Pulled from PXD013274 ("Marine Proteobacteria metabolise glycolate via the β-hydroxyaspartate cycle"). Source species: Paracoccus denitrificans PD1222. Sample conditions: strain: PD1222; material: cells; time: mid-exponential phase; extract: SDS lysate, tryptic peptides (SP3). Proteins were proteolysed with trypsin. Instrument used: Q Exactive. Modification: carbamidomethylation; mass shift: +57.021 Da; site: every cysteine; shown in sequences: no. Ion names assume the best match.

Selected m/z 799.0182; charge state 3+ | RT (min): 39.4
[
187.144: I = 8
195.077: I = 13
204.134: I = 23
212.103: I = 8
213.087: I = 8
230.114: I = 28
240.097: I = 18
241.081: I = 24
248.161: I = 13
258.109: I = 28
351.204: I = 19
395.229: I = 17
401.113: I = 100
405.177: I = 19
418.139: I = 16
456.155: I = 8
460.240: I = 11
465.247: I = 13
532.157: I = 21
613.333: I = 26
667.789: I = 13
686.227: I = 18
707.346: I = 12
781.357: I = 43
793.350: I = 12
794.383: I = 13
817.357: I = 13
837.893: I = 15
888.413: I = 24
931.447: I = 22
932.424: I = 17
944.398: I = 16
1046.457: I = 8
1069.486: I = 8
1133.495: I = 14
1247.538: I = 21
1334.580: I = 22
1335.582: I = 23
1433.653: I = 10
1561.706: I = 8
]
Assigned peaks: y2 at 204.134; y3 at 351.204; y4 at 465.247; y6 at 707.346; y7 at 794.383; y8 at 931.447; y9 at 1046.457; y10 at 1133.495; y11 at 1247.538; y12 at 1334.580; y12++ at 667.789; y13 at 1433.653; y15 at 1561.706; y15++ at 781.357; y16++ at 837.893; y17++ at 888.413; y20++ at 1069.486; b2 at 258.109; b3 at 418.139; b2-H2O at 240.097; b2-NH3 at 241.081; b3-NH3 at 401.113; b4-NH3 at 532.157; b9-H2O at 944.398; a2 at 230.114; p-NH3+++ at 793.350; y12 13C at 1335.582
What it could be:
1. QECMATIGAVSNSDHSNQNFGK (confident)
PTMs: only the fixed ones; Mass error: -0.0 ppm; Share of listed intensity explained: 77%; Organism: Paracoccus denitrificans; Precursor neutral mass: 2394.033 Da